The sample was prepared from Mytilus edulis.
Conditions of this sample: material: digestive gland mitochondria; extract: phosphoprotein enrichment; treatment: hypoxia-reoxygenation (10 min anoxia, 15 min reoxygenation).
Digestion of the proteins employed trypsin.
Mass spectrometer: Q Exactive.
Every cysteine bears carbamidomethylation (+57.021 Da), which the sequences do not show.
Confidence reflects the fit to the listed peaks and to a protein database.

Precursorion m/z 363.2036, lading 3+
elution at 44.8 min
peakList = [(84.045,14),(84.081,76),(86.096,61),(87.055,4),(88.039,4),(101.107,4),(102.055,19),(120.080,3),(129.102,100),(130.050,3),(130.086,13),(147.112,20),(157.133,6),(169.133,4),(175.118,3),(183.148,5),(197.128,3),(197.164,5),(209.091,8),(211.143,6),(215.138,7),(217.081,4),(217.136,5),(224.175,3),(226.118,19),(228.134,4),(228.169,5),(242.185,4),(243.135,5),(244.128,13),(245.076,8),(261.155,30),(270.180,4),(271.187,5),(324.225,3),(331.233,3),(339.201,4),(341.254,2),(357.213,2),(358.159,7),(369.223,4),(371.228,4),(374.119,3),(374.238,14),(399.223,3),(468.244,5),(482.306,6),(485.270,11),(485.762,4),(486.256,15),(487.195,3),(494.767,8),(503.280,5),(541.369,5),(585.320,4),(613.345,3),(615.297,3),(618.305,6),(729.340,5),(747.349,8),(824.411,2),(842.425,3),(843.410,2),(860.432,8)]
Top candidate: VKLEDELNK
Estimated confidence: 99%
PTMs: none
Monoisotopic mass: 1086.5921 Da
Share of listed intensity explained: 77%
Neutral mass: 1086.589 Da
Fragment assignments:
mz,ion
84.045,imm. E-H2O
84.081,imm. K-NH3
86.096,imm. L/I
87.055,imm. N
88.039,imm. D
101.107,imm. K
102.055,imm. E
129.102,y1-H2O
130.086,y1-NH3
147.112,y1
211.143,b2-NH3
228.169,b2
244.128,y2-NH3
261.155,y2
324.225,b3-NH3
341.254,b3
357.213,y3-NH3
358.159,int LED
371.228,int KLE
374.119,int EDE
374.238,y3
485.270,y4-H2O
485.762,y8-H2O^2+
486.256,y4-NH3
494.767,y8^2+
503.280,y4
585.320,b5
618.305,y5
729.340,y6-H2O
747.349,y6
842.425,y7-H2O
843.410,y7-NH3
860.432,y7